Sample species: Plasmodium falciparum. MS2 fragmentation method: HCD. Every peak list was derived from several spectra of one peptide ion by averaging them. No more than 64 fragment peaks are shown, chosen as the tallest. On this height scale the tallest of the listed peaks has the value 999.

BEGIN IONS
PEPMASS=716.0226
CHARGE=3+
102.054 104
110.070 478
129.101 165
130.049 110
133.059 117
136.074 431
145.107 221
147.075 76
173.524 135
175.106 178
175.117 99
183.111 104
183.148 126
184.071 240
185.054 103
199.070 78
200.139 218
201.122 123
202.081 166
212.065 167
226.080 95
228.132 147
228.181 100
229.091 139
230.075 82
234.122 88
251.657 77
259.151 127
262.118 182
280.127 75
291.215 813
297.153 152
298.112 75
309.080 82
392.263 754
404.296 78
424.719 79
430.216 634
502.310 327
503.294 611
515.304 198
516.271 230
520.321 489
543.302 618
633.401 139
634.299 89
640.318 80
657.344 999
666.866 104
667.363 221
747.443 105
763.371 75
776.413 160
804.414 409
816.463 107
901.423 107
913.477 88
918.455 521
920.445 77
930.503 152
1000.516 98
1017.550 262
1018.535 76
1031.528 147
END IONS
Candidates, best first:
- [iTRAQ4plex]-NGNINFNLSNS[Phospho]NIQTK[iTRAQ4plex] 95%
Modifications: an iTRAQ 4-plex tag on the N-terminus, phosphorylation on S11 and an iTRAQ 4-plex tag on K16
Chemical formula: C82[13C]6H145N26[15N]2O32P
Intensity explained: 68%
Bonds covered: 12 of 15
Order not fixed by the main ion series: G2-N3, S9-S11
Annotated peaks: 657.344 -> b5, 291.215 -> y1, 392.263 -> y2, 430.216 -> b3, 543.302 -> b4, 503.294 -> y3-NH3, 918.455 -> b7, 520.321 -> y3, 804.414 -> b6, 502.310 -> y3-H2O, 1017.550 -> y8-H3PO4, 184.071 -> internal SN-H2O, 145.107 -> whole tag, 200.139 -> internal NI-CO, 515.304 -> a4, 262.118 -> internal NF, 202.081 -> internal SN, 776.413 -> a6, 930.503 -> y7-H3PO4, 228.132 -> internal NI, 1031.528 -> b8, 633.401 -> y4, 259.151 -> b1, 201.122 -> internal LS, 901.423 -> b7-NH3, 816.463 -> y6-H3PO4, 747.443 -> y5, 183.111 -> internal LS-H2O, 234.122 -> internal NF-CO, 640.318 -> b5-NH3, 251.657 -> y3-H2O++